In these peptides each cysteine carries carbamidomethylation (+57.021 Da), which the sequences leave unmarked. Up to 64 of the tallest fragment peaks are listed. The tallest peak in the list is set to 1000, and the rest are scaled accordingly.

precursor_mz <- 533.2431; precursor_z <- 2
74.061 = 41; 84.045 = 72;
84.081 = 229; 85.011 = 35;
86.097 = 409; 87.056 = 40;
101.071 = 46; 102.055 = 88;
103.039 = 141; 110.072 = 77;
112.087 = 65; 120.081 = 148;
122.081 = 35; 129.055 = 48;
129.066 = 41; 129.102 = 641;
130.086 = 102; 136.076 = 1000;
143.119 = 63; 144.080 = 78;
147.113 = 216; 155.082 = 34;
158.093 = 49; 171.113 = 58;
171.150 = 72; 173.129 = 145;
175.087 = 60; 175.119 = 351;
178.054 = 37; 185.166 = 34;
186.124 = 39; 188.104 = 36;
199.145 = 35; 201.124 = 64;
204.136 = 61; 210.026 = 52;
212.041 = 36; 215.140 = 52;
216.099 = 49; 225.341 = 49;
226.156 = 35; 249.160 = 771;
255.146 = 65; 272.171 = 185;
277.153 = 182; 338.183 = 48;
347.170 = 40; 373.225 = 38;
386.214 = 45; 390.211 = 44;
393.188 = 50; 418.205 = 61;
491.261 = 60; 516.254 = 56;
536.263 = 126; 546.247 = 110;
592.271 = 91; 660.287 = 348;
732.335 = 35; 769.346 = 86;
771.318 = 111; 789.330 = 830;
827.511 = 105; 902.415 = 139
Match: YLENCNPR [near certain]
Elemental formula: C44H68N14O15S; Calculated monoisotopic mass: 1064.4709 Da; Precursor error: +0.7 ppm; Intensity explained: 57%; Bonds covered: 7 of 7; Observed mass: 1064.472 Da; Order not shown by the fragments: none
Fragment ions: 175.12 [y1], 272.17 [y2], 386.21 [y3], 546.25 [y4], 660.29 [y5], 789.33 [y6], 902.42 [y7], 277.15 [b2], 158.09 [y1-NH3], 255.15 [y2-NH3], 771.32 [y6-H2O], 249.16 [a2], 84.05 [immonium E-H2O], 86.10 [immonium L/I], 87.06 [immonium N], 102.06 [immonium E], 112.09 [immonium R-NH3], 136.08 [immonium Y]

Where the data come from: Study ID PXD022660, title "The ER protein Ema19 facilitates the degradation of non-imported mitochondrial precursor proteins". The study covers Chlamydomonas reinhardtii and Saccharomyces cerevisiae. Sample details: material: cell lysate; medium: full medium with 2% glucose; extract: GFP-Trap co-immunoprecipitation, on-bead tryptic digest. Proteins were subjected to digestion with trypsin. Instrument for these spectra: Q Exactive HF. Fragments with a clear isotope pattern were recalculated as singly charged ions.